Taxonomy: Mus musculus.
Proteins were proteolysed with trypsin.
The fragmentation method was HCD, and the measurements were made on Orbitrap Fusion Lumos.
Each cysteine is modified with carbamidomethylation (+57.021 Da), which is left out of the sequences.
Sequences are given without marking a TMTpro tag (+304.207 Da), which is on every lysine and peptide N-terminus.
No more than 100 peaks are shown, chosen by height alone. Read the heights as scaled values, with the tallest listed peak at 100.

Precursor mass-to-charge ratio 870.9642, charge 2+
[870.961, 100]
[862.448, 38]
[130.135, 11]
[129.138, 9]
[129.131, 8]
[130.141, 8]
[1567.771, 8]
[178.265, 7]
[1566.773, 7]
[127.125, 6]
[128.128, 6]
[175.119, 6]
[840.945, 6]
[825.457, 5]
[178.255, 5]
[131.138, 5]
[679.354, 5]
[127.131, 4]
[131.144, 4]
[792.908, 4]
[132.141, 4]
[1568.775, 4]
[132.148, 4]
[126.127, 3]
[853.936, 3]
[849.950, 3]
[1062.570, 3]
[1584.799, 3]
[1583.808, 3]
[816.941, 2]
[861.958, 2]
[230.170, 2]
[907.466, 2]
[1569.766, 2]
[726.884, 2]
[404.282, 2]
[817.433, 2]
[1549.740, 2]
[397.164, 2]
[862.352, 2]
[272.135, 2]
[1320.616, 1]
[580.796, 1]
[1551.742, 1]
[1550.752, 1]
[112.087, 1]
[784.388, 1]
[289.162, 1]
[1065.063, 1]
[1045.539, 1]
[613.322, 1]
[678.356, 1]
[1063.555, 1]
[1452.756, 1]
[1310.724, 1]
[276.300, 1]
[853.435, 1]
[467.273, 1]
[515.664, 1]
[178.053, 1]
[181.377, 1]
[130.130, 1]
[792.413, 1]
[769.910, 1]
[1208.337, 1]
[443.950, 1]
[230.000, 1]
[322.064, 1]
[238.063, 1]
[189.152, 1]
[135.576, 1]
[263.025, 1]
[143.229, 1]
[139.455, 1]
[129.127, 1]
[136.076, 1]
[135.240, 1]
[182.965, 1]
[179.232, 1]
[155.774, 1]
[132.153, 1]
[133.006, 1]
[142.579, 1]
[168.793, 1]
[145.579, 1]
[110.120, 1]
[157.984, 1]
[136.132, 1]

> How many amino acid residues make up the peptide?
A total of 11 residues.

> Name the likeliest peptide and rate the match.
VCNRVEYLNNR
Assignment confidence: 99%

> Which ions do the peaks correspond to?
870.96 → parent 2+
862.45 → parent-NH3 2+
130.14 → reporter ion
129.14 → reporter ion
129.13 → reporter ion
130.14 → reporter ion
127.13 → reporter ion
128.13 → reporter ion
175.12 → y1
131.14 → reporter ion
679.35 → y5
127.13 → reporter ion
131.14 → reporter ion
132.14 → reporter ion
132.15 → reporter ion
126.13 → reporter ion
1062.57 → b6
861.96 → parent-H2O 2+
907.47 → y7
726.88 → b9 2+
404.28 → b1
272.14 → y2-NH3
1320.62 → y10-NH3
580.80 → y9-NH3 2+
112.09 → R-NH3 immonium
289.16 → y2
1045.54 → b6-NH3
613.32 → b7 2+
678.36 → b3
1063.56 → y8
1452.76 → b9
467.27 → b5 2+
130.13 → reporter ion
129.13 → reporter ion
136.08 → Y immonium
132.15 → reporter ion

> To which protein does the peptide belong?
Plasminogen (Plg, P20918), residues 730 to 740.

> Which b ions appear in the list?
b1, b3, b5, b6, b7 and b9.

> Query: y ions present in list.
y1, y2, y5, y7 and y8.